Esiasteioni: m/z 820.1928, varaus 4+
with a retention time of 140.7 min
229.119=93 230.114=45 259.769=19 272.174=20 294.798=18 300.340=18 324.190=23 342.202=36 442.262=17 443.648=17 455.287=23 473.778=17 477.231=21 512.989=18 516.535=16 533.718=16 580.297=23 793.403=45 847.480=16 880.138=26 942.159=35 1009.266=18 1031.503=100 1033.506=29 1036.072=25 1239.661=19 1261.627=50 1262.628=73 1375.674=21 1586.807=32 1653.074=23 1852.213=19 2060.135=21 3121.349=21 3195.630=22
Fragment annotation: 477.231 is y5 | 1031.503 is y10 | 580.297 is y11^2 +K | 1375.674 is y13 +SE | 793.403 is y15^2 +PL | 229.119 is b2 +EV | 342.202 is b3 +L | 455.287 is b4 +L | 230.114 is y5-18^2 | 324.190 is b3-18
Best candidate: EVLLWLFRPPLQAEPLSEKPNLTEGSGEK
Probability correct: 0.90
Chemical formula: C150H237N37O45
Monoisotopic mass: 3276.7394 Da
Mass error: +0.8 ppm
Intensity explained: 42%
Backbone bonds with an ion: 8 of 28
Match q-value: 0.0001
Source protein: Phosphoribosylformylglycinamidine synthase (PFAS, A0A671VX58)
Position in protein: 115-143
Neutral mass: 3276.742 Da
Order taken from the database: E1-V2, W5-E14, P15-L16, S17-E18, P20-E24, G25-K29

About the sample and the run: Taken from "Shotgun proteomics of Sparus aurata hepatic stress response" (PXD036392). Sample origin: Sparus aurata. Sample details: material: liver; trial: overcrowding; time: 54 days. Protease for the digest: trypsin. Tandem mass spectra were obtained on Q Exactive.